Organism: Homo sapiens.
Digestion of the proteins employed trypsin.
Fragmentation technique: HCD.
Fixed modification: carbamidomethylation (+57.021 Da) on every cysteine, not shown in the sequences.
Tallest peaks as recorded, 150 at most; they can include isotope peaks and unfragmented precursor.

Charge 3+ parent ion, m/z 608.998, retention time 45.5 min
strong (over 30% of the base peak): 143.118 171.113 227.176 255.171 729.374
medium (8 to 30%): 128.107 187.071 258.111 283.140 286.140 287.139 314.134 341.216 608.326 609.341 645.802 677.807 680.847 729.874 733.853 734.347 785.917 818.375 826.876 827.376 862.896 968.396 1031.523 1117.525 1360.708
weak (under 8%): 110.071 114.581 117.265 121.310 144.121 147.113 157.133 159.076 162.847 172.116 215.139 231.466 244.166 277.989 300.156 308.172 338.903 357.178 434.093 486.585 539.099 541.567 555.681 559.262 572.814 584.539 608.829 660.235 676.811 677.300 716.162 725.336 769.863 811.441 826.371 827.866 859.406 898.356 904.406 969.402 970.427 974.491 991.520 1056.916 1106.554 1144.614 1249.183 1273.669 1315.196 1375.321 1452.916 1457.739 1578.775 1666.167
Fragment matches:
m/z 147.113: y1 +K
m/z 244.166: y2 +P
m/z 341.216: y3 +P
m/z 171.113: y3++
m/z 811.441: y8
m/z 974.491: y9 +Y
m/z 1031.523: y10 +G
m/z 1144.614: y11 +L
m/z 572.814: y11++
m/z 1273.669: y12 +E
m/z 1360.708: y13 +S
m/z 680.847: y13++
m/z 1457.739: y14 +P
m/z 729.374: y14++
m/z 486.585: y14+++
m/z 785.917: y15++ +I
m/z 255.171: b2 +[Acetyl]-LV
m/z 128.107: a1
m/z 227.176: a2
m/z 159.076: GE-CO internal
m/z 187.071: GE internal
m/z 300.156: ELG internal
m/z 314.134: PSE internal
m/z 729.874: y14++ M+1
Candidates:
* [Acetyl]-LVIPSELGYGERGAPPK (prob. 99%)
Molecular formula: C83H133N21O25; Share of listed intensity explained: 47%; Cleavages seen: 11 of 16; Source protein: Peptidyl-prolyl cis-trans isomerase FKBP2 (FKBP2, P26885); Order not shown by the fragments: L1-V2, G10-A14